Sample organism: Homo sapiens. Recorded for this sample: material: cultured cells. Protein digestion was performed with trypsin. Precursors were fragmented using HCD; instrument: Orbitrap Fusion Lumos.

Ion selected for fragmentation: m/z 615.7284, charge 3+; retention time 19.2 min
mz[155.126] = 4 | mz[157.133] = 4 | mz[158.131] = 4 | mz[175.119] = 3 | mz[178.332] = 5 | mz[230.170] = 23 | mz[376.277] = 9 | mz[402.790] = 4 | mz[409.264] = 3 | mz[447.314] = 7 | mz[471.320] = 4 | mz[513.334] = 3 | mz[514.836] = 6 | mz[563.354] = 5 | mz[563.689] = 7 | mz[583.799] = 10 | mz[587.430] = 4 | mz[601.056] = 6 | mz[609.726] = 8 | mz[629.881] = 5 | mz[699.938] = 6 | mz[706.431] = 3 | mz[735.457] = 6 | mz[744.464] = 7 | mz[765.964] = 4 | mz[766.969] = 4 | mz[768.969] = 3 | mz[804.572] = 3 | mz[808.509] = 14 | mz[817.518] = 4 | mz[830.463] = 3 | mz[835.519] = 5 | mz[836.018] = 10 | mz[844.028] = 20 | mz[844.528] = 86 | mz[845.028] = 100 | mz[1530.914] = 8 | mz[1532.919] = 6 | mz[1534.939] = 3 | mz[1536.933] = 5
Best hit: [TMT6plex]-K[TMT6plex]TESHK[TMT6plex]AK[TMT6plex]
Estimated confidence: secure
Mods: a TMT 6/10/11-plex tag on the N-terminus, a TMT 6/10/11-plex tag on K1, a TMT 6/10/11-plex tag on K6 and a TMT 6/10/11-plex tag on K8
Bonds covered: 6 of 7
From protein: Histone H2A type 2-C (H2AC20, Q16777)
Observed mass: 1844.163 Da
Peak identities: 376.277 (y1) | 447.314 (y2) | 804.572 (y3) | 402.790 (y3(2+)) | 471.320 (y4(2+)) | 514.836 (y5(2+)) | 629.881 (y7(2+)) | 587.430 (b1) | 817.518 (b3) | 409.264 (b3(2+)) | 699.938 (b6(2+)) | 735.457 (b7(2+)) | 609.726 (parent-H2O(3+)) | 230.170 (whole tag)